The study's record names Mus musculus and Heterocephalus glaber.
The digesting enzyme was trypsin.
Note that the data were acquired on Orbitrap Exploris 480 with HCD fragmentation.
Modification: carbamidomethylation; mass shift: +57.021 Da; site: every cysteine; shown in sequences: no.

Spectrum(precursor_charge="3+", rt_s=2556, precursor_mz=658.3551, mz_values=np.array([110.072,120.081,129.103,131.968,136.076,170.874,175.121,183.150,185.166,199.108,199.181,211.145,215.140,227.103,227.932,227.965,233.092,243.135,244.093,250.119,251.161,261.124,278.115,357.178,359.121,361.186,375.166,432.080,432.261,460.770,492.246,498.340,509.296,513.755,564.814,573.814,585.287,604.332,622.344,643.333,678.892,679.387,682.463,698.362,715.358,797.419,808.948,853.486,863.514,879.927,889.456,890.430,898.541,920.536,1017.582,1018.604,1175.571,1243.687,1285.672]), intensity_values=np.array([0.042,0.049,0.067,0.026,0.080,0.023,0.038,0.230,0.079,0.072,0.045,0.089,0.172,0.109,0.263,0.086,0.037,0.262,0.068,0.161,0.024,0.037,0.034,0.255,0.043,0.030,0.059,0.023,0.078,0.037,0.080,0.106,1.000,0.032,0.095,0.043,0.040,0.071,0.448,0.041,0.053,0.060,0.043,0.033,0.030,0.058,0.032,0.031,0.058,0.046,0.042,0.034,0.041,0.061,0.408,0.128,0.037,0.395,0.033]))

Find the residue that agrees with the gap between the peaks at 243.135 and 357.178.
Gap: 114.043 | Match: asparagine (N) | Residue mass: 114.043

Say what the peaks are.
imm H at 110.07, imm Y at 136.08, y1 at 175.12, internal-PI-CO at 183.15, internal-PE-CO at 199.11, internal-PI at 211.15, a2 at 215.14, internal-PE at 227.10, b2 at 243.14, internal-EN at 244.09, internal-NY-CO at 250.12, internal-YP at 261.12, internal-NY at 278.12, b3 at 357.18, internal-NYP at 375.17, y7++ at 432.26, y8++ at 460.77, y9++ at 509.30, y10-H2O++ at 564.81, y10++ at 573.81, y11++ at 622.34, y12++ at 678.89, y14++ at 808.95, y7 at 863.51, y8 at 920.54, y9 at 1017.58, y11 at 1243.69

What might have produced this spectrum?
LENYPIPEPGPHEVLLR (confidence 99%)

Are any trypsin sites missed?
None were missed.

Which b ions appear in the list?
b2 and b3.

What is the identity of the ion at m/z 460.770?
Ion y8++ is the peak at m/z 460.770: the last 8 residues (GPHEVLLR), charge 2+.